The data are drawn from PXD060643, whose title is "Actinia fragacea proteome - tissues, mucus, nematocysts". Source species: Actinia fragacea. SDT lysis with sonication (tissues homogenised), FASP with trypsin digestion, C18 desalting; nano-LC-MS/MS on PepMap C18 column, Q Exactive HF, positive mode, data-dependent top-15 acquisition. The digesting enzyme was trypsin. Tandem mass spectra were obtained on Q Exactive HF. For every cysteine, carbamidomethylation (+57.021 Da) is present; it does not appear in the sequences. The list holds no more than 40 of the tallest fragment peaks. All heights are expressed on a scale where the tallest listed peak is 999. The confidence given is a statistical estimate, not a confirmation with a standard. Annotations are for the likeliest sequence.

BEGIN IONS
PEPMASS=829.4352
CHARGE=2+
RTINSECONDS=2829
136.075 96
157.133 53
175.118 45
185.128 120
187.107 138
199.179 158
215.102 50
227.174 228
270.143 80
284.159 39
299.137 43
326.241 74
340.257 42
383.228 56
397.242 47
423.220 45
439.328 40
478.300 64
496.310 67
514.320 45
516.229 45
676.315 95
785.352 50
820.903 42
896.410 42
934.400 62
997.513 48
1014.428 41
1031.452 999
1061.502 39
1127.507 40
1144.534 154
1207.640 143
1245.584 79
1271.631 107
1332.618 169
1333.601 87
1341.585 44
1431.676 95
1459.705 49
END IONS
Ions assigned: y1 (175.12), y6 (676.32), y8 (934.40), y9 (1031.45), y9 2+ (516.23), y10 (1144.53), y11 (1245.58), y12 (1332.62), y13 (1431.68), b2 (227.17), b3 (326.24), b5 (514.32), y9-NH3 (1014.43), y10-NH3 (1127.51), b5-H2O (496.31), a2 (199.18), int VS (187.11)
Likeliest peptide: LIVSTLPEEGGCLNR
P(correct): 99%
Other contenders: none found
Modified residues: only the fixed ones
Chemical formula: C70H120N20O24S
Calculated monoisotopic mass: 1656.8505 Da
Precursor error: +3.2 ppm
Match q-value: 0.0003
Neutral mass: 1656.856 Da
Residues whose order the peaks leave open: G10-N14